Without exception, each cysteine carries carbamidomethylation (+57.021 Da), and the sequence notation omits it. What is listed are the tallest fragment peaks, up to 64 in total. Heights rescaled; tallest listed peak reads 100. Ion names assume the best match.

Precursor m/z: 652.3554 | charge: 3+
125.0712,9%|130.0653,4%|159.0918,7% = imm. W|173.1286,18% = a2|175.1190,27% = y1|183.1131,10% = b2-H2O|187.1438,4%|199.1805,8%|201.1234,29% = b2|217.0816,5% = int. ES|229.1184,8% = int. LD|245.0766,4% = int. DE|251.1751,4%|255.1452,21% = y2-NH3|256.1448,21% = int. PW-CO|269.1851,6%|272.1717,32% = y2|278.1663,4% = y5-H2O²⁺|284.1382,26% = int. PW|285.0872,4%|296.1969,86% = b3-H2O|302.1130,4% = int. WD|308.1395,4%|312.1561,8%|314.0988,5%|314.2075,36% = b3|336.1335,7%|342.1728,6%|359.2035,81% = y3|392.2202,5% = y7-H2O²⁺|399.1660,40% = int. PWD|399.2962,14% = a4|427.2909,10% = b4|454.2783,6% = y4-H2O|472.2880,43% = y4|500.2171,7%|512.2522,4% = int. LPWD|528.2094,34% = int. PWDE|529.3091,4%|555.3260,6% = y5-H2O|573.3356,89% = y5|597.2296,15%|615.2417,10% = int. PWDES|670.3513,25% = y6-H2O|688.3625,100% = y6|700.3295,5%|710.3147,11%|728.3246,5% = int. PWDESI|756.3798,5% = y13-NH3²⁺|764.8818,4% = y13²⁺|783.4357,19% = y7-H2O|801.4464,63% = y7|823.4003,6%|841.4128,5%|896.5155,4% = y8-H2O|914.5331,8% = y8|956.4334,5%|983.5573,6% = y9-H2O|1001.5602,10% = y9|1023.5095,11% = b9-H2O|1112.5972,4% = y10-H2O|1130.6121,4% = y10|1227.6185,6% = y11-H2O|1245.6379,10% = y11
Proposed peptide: LSILPWDESILDTLSPR
Conf.: confident
Modified residues: none; Formula: C89H143N21O28; Theoretical neutral mass: 1954.0411 Da; Matched intensity: 88%; Organism: Homo sapiens; Neutral mass: 1954.044 Da

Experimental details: Sample: Homo sapiens. Proteolytic enzyme: trypsin. Fragmentation technique: HCD.